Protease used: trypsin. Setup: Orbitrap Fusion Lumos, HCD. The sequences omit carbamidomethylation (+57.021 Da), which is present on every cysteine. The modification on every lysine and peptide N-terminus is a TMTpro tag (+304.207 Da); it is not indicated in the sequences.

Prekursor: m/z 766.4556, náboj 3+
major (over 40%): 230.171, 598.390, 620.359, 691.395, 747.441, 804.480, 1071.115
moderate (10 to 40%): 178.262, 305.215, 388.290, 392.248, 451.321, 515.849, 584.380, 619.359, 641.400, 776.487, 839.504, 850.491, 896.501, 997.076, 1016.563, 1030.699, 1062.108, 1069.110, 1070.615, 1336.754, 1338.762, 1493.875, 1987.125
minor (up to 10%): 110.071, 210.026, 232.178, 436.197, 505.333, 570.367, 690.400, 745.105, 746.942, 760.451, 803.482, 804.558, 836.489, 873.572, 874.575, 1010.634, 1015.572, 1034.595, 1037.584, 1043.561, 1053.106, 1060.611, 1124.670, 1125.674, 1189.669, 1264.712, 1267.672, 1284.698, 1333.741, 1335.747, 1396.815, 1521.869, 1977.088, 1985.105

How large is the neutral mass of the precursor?
The neutral mass is 2296.345 Da, from (m/z − 1.00728) × 3.

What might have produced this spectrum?
SLDAIPDNHKFK (confidence 99%)

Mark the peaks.
imm(H)	110.07
intact tag	305.22
b1	392.25
y1	451.32
b2	505.33
y3++	515.85
int. HK	570.37
y4++	584.38
y2	598.39
b3	620.36
y5++	641.40
y6-NH3++	690.40
b4	691.40
y7++	747.44
precursor-H2O+++	760.45
a5	776.49
b5	804.48
y9++	839.50
b10++	850.49
b7	1016.56
y3	1030.70
int. PDNHKF	1043.56
b9	1267.67
y6	1396.82
y7	1493.88

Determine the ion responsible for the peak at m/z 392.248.
For m/z 392.248, the assignment is b1: the first residue (S), charge 1+.